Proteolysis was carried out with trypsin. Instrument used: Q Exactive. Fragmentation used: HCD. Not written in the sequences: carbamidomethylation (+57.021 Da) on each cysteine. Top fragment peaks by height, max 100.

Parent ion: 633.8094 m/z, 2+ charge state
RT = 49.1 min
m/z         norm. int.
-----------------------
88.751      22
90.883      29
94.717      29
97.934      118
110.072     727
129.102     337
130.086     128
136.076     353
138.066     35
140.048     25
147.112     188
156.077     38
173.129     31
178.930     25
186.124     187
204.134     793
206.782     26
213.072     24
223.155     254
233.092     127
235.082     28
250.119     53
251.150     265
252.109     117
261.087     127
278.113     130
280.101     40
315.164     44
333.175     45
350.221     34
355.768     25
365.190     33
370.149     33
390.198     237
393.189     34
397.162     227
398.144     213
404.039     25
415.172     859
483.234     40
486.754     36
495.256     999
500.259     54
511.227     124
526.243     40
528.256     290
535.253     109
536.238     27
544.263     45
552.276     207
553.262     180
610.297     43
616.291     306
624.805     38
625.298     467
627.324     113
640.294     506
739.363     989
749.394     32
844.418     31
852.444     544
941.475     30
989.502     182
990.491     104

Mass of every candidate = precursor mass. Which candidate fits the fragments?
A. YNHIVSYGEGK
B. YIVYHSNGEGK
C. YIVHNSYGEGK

Option: A; peptide: YNHIVSYGEGK. Totals of matched b and y ions: 15 for A, 5 for B and 8 for C.

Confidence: confident
Peak identities:
* 147.112 = y1
* 204.134 = y2
* 333.175 = y3
* 390.198 = y4
* 553.262 = y5
* 640.294 = y6
* 739.363 = y7
* 852.444 = y8
* 989.502 = y9
* 495.256 = y9(2+)
* 552.276 = y10(2+)
* 278.113 = b2
* 415.172 = b3
* 528.256 = b4
* 627.324 = b5
* 129.102 = y1-H2O
* 130.086 = y1-NH3
* 186.124 = y2-H2O
* 315.164 = y3-H2O
* 535.253 = y5-H2O
* 536.238 = y5-NH3
* 261.087 = b2-NH3
* 397.162 = b3-H2O
* 398.144 = b3-NH3
* 511.227 = b4-NH3
* 610.297 = b5-NH3
* 250.119 = a2
* 500.259 = a4
* 624.805 = precursor-H2O(2+)
* 625.298 = precursor-NH3(2+)
* 223.155 = internal HI-CO
* 251.150 = internal HI
* 252.109 = internal NH
* 350.221 = internal HIV
* 110.072 = imm(H)
* 136.076 = imm(Y)